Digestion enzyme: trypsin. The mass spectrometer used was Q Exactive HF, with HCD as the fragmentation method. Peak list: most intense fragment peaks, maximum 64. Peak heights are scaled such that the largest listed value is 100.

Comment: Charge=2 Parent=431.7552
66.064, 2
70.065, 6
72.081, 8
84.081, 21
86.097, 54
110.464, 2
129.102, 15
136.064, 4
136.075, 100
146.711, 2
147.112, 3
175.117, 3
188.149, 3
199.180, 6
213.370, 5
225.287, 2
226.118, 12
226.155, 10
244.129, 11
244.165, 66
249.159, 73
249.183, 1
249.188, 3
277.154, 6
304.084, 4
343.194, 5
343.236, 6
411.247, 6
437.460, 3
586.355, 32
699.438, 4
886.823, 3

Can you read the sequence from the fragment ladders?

The precursor at m/z 431.7552, charge 2+, has a neutral mass of 861.496 Da.

y series read C-terminus first; origin at water plus a proton (19.018):
y1 147.112: +128.094 = K
y2 244.165: +97.053 = P
y3 343.236: +99.071 = V
y ion 586.355: +243.119 = possibly D + K, or G + W, or R + S
y ion 699.438: +113.083 = L/I
Interval from the last y ion to the full peptide (MH+): 163.07 = Y

The steps fix YL(243.119 Da)VPK, where a mass stands for residues that they leave open. Each L may be isoleucine.

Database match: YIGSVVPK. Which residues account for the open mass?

GSV weighs 243.122, for the gap of 243.119.
The whole peptide comes to 861.496 Da, against 861.496 measured.

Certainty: high
Fragment annotation:
- 70.065: immonium P
- 72.081: immonium V
- 84.081: immonium K-NH3
- 86.097: immonium L/I
- 129.102: y1-H2O
- 136.075: immonium Y
- 147.112: y1
- 226.118: internal-GSV-H2O
- 226.155: y2-H2O
- 244.129: internal-GSV
- 244.165: y2
- 249.159: a2
- 277.154: b2
- 343.194: internal-GSVV
- 343.236: y3
- 586.355: y6
- 699.438: y7